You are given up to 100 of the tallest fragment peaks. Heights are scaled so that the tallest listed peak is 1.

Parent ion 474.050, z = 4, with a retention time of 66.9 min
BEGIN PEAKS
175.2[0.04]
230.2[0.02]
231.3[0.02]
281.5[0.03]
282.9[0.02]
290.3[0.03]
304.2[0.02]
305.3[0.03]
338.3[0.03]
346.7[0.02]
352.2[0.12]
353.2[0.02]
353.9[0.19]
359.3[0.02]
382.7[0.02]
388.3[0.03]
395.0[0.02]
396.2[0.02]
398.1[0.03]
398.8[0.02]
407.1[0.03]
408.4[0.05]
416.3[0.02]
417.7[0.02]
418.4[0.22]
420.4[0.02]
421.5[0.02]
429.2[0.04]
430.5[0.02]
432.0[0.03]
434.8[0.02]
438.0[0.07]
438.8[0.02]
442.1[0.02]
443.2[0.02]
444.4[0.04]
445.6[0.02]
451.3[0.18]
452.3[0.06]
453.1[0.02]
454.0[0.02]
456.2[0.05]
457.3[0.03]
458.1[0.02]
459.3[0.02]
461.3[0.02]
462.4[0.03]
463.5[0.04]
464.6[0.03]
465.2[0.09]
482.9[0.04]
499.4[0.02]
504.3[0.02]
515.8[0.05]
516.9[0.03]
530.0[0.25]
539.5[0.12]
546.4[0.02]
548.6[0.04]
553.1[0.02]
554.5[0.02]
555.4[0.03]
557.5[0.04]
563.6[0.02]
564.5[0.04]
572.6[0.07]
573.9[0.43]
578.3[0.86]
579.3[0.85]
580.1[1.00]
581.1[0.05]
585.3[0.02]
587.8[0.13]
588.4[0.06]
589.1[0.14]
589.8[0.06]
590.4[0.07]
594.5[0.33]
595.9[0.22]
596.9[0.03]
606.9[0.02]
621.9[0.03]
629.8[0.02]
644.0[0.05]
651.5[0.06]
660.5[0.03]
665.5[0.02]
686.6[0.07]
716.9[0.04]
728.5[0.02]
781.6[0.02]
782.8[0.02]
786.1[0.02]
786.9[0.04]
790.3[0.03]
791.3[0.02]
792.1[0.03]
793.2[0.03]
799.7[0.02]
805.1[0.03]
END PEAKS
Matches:
  [TMTpro]-RIELLEEVK[TMTpro]R, probability 99%
PTMs: a TMTpro tag on the N-terminus and a TMTpro tag on K9 | Formula: C72[13C]14H151N19[15N]4O23 | Explained intensity: 26% | Bonds covered: 6 of 9 | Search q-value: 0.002 | Protein: RNA helicase aquarius (AQR, O60306) | Position in protein: 905-914 | Measured neutral mass: 1892.171 Da
Fragment ions: 175.2 = y1 | 353.9 = y3^2 | 418.4 = y4^2 | 539.5 = y6^2 | 595.9 = y7^2 | 352.2 = b3^2 | 465.2 = b5^2 | 530.0 = b6^2 | 594.5 = b7^2 | 573.9 = b9^3

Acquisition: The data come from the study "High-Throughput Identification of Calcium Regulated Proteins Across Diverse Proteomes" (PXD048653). The sample analysed here came from Homo sapiens. Sample conditions: strain: HEK293T; material: cell lysate, soluble fraction after heating; treatment: thermal gradient 42-62 °C (PISA). The protease used was trypsin. Precursors were fragmented using CID; instrument: Orbitrap Eclipse. Expect fragment mass errors of up to 0.5 m/z.